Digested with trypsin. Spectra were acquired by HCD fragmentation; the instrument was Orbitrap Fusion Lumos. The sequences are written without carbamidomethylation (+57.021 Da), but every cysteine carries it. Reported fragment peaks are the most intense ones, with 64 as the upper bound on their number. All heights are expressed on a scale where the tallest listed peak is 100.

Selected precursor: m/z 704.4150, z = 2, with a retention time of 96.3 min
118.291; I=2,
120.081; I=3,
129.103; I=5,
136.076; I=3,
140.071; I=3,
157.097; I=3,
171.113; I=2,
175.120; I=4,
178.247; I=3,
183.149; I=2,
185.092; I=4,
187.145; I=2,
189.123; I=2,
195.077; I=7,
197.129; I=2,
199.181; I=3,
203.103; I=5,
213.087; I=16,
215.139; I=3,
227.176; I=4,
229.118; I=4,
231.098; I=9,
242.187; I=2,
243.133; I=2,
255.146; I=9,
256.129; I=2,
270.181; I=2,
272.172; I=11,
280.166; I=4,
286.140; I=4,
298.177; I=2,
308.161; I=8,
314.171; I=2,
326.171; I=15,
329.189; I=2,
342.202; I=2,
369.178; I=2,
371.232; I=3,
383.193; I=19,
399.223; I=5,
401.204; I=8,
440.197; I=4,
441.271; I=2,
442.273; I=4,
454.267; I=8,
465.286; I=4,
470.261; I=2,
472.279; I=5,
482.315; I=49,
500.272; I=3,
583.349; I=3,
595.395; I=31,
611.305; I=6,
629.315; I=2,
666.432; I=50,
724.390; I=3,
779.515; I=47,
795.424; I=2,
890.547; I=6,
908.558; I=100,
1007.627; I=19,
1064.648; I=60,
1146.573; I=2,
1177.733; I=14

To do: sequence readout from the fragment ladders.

The precursor ion at m/z 704.4150 carries charge 2+, so its neutral mass is 1406.815 Da.

y ladder as read from the C-terminus, with water plus a proton (19.018) as the base:
y1 175.120: +156.102 = R
y2 272.172: +97.052 = P
y4 482.315: +210.143 = maybe L/I + P; order not shown
y5 595.395: +113.080 = L/I
y6 666.432: +71.037 = A
y7 779.515: +113.083 = L/I
y8 908.558: +129.043 = E
y9 1007.627: +99.069 = V
y10 1064.648: +57.021 = G
y11 1177.733: +113.085 = L/I
Final y -> MH+: 230.09 = maybe E + T, or M + V; order not shown

The b series is read from the N-terminus and starts from a proton (1.007):
b2 231.098: +230.091 = maybe E + T, or M + V; order not shown
b4 401.204: +170.106 = maybe A + V, or G + L/I; order not shown
b5 500.272: +99.068 = V
b6 629.315: +129.043 = E

That gives [gap 230.091]LGVELAL[gap 210.143]PR; these steps do not settle the rest. Read L as L or I.

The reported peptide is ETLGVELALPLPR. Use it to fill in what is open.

ET accounts for the 230.091 gap (calc. 230.090).
PL accounts for the 210.143 gap (calc. 210.137).
The whole peptide comes to 1406.813 Da, against 1406.815 measured.

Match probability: 99%
Fragment assignments:
- 908.558: y8
- 1064.648: y10
- 666.432: y6
- 482.315: y4
- 779.515: y7
- 595.395: y5
- 1007.627: y9
- 383.193: b4-18
- 213.087: b2-18
- 326.171: b3-18
- 1177.733: y11
- 272.172: y2
- 255.146: y2-17
- 231.098: b2
- 401.204: b4
- 611.305: b6-18
- 890.547: y8-18
- 129.103: GV-28 internal
- 203.103: a2
- 472.279: a5
- 399.223: LGVE internal
- 465.286: y4-17
- 286.140: GVE internal
- 229.118: VE internal
- 175.120: y1
- 215.139: TL internal
- 500.272: b5
- 157.097: GV internal
- 724.390: b7-18
- 371.232: TLGV internal
- 187.145: TL-28 internal
- 795.424: b8-18
- 270.181: LGV internal
- 243.133: EL internal
- 629.315: b6
- 342.202: VEL internal
- 314.171: ELA internal
- 197.129: TL-18 internal
- 171.113: LG internal